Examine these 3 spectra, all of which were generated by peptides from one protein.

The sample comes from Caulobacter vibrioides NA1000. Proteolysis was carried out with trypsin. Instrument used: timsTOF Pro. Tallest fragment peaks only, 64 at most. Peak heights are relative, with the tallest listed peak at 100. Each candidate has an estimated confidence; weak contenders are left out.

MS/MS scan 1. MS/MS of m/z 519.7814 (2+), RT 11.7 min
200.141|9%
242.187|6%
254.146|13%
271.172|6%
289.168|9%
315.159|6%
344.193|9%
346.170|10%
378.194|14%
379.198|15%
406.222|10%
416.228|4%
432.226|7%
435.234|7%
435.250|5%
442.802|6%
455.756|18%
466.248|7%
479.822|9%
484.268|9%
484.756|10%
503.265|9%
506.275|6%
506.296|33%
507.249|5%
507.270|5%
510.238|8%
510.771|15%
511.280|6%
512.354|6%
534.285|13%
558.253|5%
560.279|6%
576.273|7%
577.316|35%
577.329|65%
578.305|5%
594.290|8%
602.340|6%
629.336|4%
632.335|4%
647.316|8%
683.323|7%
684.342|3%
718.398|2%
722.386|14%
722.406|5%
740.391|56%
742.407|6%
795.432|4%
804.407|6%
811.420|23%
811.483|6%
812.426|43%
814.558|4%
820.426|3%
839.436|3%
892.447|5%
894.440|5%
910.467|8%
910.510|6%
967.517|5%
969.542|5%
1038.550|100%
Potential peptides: {"AGVAYAKGSSK": 0.99}
Fragment annotation: precursor (1038.550); y6 (577.329); y7 (740.391); y5 (506.296); y8 (811.420); y9(2+) (455.756); precursor-H2O(2+) (510.771); y7-H2O (722.386); y4 (378.194); y8(2+) (406.222); a3 (200.141); y10(2+) (484.268); internal-AKGS (344.193); y6(2+) (289.168); y9 (910.510); b10 (892.447); y10 (967.517); b8 (718.398)

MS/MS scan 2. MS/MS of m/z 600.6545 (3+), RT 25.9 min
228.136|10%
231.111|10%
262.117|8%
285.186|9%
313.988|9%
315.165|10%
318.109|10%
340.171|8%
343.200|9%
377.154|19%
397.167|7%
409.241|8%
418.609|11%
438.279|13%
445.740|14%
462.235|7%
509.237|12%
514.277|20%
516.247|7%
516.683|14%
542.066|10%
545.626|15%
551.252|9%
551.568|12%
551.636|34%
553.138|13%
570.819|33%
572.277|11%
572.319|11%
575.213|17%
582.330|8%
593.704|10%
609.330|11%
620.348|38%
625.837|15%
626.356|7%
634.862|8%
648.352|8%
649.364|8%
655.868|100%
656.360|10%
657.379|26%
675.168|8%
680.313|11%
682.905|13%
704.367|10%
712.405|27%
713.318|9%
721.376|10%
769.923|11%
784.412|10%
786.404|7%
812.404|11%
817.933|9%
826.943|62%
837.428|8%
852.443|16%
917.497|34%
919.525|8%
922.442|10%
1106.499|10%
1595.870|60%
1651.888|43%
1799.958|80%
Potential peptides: {"FGGDLAVIHADRKSASR": 0.99}
Fragment annotation: y12(2+) (655.868); precursor (1799.958); y16(2+) (826.943); y15 (1595.870); y11(2+) (620.348); y10(2+) (570.819); y13(2+) (712.405); y9(2+) (514.277); y8(2+) (445.740); b15(2+) (769.923); y16-H2O(2+) (817.933); b3 (262.117)

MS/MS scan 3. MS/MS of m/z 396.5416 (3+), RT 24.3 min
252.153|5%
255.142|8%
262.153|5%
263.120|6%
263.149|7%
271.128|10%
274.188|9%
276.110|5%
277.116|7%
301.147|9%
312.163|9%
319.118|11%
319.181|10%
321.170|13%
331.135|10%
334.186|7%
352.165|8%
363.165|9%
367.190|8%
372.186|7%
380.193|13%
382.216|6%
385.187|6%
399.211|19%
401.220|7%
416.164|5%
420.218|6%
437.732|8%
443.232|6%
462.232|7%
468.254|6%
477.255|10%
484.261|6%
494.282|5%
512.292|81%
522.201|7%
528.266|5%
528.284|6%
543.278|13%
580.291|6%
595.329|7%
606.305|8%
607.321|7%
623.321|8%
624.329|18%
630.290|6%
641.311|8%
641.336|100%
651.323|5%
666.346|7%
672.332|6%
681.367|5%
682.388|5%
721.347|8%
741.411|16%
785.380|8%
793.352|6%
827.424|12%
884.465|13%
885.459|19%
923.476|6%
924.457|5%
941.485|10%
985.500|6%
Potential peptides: {"VFGGSVELHSR": 0.99}
Fragment annotation: y5 (641.336); y4 (512.292); y3 (399.211); internal-ELH (380.193); y5(2+) (321.170); y8 (884.465); y7 (827.424); y9 (941.485); y5-H2O(2+) (312.163); y5-H2O (623.321); y9-H2O(2+) (462.232); y9-H2O (923.476); y4-H2O (494.282); y9-NH3 (924.457); y2 (262.153)

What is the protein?
TonB-dependent outer membrane channel HutA (hutA, A0A0H3CA06).

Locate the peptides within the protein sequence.
VFGGSVELHSR (364-374), AGVAYAKGSSK (600-610), FGGDLAVIHADRKSASR (639-655).

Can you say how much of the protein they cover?
39 of 733 residues; coverage 5%.